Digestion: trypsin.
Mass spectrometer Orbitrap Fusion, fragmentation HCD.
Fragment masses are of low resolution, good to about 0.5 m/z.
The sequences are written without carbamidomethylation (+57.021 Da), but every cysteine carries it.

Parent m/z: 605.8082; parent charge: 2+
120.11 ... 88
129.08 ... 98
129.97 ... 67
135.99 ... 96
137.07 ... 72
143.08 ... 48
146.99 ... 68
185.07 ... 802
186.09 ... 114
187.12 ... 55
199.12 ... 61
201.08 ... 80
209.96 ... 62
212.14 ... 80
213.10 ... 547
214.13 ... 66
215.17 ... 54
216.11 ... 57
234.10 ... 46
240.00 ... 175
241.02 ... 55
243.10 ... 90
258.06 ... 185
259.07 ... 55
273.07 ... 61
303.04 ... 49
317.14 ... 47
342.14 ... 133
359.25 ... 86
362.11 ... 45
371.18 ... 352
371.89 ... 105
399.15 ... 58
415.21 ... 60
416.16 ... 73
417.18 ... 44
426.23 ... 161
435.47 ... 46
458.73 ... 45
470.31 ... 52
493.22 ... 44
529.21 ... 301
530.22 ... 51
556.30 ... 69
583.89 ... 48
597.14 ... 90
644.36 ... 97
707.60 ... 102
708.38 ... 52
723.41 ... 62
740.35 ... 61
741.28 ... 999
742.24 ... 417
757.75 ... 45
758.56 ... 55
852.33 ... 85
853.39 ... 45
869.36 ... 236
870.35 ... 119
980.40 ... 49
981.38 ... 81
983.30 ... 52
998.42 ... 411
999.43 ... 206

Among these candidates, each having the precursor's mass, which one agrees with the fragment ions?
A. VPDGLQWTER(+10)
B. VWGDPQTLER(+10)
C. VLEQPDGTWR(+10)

VLEQPDGTWR(+10), candidate C. b and y ion matches: 3 for A, 2 for B and 12 for C.

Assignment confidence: 99%
Interpreted peaks:
ion	m/z
y1 or a2	185.07
b2	213.10
b3	342.14
y2	371.18
y7-H2O++	426.23
b4	470.31
y4	529.21
y4 13C	530.22
y9++	556.30
y5	644.36
y6	741.28
y6 13C	742.24
y7-NH3	852.33
y7-NH3 13C	853.39
y7	869.36
y7 13C	870.35
y8-H2O	980.40
y8-NH3	981.38
y8	998.42
y8 13C	999.43